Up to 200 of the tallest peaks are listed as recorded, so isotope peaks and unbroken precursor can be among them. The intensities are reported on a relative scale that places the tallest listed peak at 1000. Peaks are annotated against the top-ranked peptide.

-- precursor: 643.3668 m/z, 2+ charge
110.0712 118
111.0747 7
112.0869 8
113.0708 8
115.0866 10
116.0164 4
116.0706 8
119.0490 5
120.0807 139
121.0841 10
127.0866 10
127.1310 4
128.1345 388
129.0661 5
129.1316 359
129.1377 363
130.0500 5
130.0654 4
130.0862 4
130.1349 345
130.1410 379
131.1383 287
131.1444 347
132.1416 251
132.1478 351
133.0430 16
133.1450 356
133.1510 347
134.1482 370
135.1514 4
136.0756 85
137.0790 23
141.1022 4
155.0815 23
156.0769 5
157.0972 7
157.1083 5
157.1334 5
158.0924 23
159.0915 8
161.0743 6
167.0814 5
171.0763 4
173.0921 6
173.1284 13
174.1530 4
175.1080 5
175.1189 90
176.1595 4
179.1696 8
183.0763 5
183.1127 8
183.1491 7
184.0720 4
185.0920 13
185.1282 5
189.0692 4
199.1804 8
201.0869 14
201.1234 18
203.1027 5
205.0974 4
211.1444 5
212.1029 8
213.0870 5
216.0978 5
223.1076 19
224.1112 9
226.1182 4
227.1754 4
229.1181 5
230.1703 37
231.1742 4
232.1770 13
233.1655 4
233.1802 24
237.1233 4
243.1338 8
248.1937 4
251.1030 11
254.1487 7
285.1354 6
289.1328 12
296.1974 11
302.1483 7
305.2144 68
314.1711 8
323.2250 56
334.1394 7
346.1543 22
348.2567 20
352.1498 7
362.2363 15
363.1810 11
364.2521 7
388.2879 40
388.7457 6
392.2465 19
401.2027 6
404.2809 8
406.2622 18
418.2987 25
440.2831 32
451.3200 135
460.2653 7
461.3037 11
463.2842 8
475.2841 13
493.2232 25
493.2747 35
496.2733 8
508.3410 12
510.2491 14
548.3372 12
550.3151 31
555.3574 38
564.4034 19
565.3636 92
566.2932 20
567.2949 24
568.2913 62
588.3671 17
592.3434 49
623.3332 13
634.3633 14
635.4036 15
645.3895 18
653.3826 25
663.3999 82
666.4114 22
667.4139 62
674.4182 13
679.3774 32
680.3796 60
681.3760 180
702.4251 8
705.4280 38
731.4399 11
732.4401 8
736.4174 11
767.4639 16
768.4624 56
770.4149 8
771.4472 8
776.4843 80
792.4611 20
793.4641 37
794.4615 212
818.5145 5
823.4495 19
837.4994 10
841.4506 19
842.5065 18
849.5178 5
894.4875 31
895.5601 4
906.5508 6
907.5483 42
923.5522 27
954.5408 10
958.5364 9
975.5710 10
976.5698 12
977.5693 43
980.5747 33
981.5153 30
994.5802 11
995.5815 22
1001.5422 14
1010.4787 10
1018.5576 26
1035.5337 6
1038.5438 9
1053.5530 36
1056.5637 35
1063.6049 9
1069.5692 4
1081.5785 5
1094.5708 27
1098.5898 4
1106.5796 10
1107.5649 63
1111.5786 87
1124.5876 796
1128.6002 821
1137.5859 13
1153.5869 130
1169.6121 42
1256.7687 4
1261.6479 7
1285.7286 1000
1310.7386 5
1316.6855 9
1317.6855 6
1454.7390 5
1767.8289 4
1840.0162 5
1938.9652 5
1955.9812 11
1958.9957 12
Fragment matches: imm. R-NH3 (112.0869), imm. F (120.0807), imm. F M+1 (121.0841), reporter ion (127.1310), reporter ion (128.1345), reporter ion (129.1316), reporter ion (129.1377), reporter ion (130.1349), reporter ion (130.1410), reporter ion (131.1383), reporter ion (131.1444), reporter ion (132.1416), reporter ion (132.1478), reporter ion (133.1450), reporter ion (133.1510), reporter ion (134.1482), reporter ion (135.1514), y(1)-H2O (157.1083), y(1)-NH3 (158.0924), y(1) (175.1189), y(2)-NH3 (289.1328), cleaved tag (305.2144), y(3)-NH3 (346.1543), y(3) (363.1810), a(1) (364.2521), b(1) (392.2465), b(2) (463.2842), y(4)-NH3 (493.2232), y(4) (510.2491), b(3) (550.3151), y(5) (623.3332), parent-H2O++ (634.3633), a(4) (635.4036), b(4)-H2O (645.3895), b(4) (663.3999), y(6) (736.4174), b(5) (776.4843), y(7) (823.4495), y(8) (894.4875), a(6) (895.5601), b(6) (923.5522), b(7) (980.5747), parent (1285.7286)
Proposed sequence: [TMTpro]-SASLLFGMR
Est. probability: 0.90
Chemical formula: C51[13C]7H97N13[15N]2O15S | Monoisotopic mass: 1284.7185 Da | Precursor error: +0.4 ppm | Source protein: Amyloid beta precursor protein binding family B member 1 (Apbb1, P46933) | Precursor neutral mass: 1284.719 Da | Order taken from the database: none

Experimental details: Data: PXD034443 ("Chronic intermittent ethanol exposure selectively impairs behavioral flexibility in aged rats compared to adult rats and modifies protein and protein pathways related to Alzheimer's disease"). Material from Rattus norvegicus was analysed. Sample details: material: hippocampus; time: aged (70 weeks old at start); tmt mix: ethanol gavage and water gavage rats; fraction: 19. Protease used: trypsin. MS/MS acquired on Q Exactive HF.